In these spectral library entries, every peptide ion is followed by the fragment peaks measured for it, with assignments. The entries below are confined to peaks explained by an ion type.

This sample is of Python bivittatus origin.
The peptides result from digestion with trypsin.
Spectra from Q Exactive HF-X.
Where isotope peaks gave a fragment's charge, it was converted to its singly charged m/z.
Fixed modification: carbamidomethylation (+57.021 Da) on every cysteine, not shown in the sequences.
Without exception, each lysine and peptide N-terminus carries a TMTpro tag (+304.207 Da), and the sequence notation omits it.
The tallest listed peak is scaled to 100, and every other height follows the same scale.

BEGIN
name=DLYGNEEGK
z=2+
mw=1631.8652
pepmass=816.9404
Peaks
1632.8707:100 precursor
420.2410:26 b1
508.3412:14 y2
937.4905:12 y6
533.3250:11 b2
696.3884:11 b3
1213.6372:9 y8
1125.5375:8 b7
637.3835:8 y3
1100.5535:7 y7
996.4949:7 b6
305.2140:6 intact tag
867.4525:6 b5
451.3197:5 y1
766.4265:5 y4
753.4105:4 b4
668.3929:4 a3
807.9338:3 precursor-H2O++
1182.5586:3 b8
880.4685:3 y5
505.3306:3 a2
968.4984:2 a6
748.4163:2 y4-H2O
1097.5410:1 a7
619.3731:1 y3-H2O
839.4579:1 a5
END
Match confidence: near certain

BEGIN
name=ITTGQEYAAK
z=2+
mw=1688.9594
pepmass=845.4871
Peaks
1689.9655:100 precursor
418.2983:31 b1
451.3197:22 y1
522.3569:18 y2
1272.6750:17 y9
934.5159:17 b6
593.3939:16 y3
390.3033:15 a1
1168.6167:15 b8
305.2142:14 intact tag
1097.5796:14 b7
756.4572:14 y4
1070.5798:13 y7
519.3463:11 b2
1239.6537:10 b9
805.4731:9 b5
885.4999:8 y5
1171.6282:7 y8
620.3937:6 b3
677.4150:4 b4
602.3824:3 b3-H2O
836.4811:3 precursor-H2O++
906.5207:3 a6
777.4775:3 a5
1013.5626:2 y6
867.4894:2 y5-H2O
1254.6609:2 y9-H2O
592.3985:1 a3
501.3358:1 b2-H2O
1140.6228:1 a8
996.5331:1 y6-NH3
576.3699:1 y3-NH3
136.0757:1 imm. Y
END
Match confidence: near certain

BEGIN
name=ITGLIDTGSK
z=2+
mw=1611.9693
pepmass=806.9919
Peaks
1612.9760:100 precursor
418.2984:31 b1
696.4211:28 y4
917.5626:24 b6
1195.6848:20 y9
689.4517:19 b4
811.4483:18 y5
305.2144:15 intact tag
390.3035:14 a1
802.5363:13 b5
595.3737:13 y3
924.5323:12 y6
451.3198:10 y1
519.3461:10 b2
576.3677:9 b3
1094.6372:8 y8
661.4565:7 a4
538.3519:6 y2
1018.6103:5 b7
1162.6624:3 b9
1075.6310:3 b8
1177.6743:3 y9-H2O
774.5397:2 a5
1037.6200:2 y7
793.4394:1 y5-H2O
272.1603:1 int TGL
1144.6527:1 b9-H2O
1134.6642:1 a9
END
Match confidence: near certain

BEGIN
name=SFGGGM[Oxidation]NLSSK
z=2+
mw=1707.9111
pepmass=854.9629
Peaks
625.3848:100 y3
392.2466:95 b1
451.3202:92 y1
538.3526:79 y2
305.2144:76 intact tag
539.3163:39 b2
1020.5433:39 b8-CH4SO
852.5120:37 y5
511.3201:35 a2
738.4688:34 y4
1106.6173:32 y9-CH4SO
596.3372:32 b3
1253.6851:31 y10-CH4SO
710.3790:28 b5
653.3583:23 b4
364.2516:21 a1
907.4602:19 b7-CH4SO
1049.5905:17 y8-CH4SO
793.4183:17 b6-CH4SO
END
Match confidence: near certain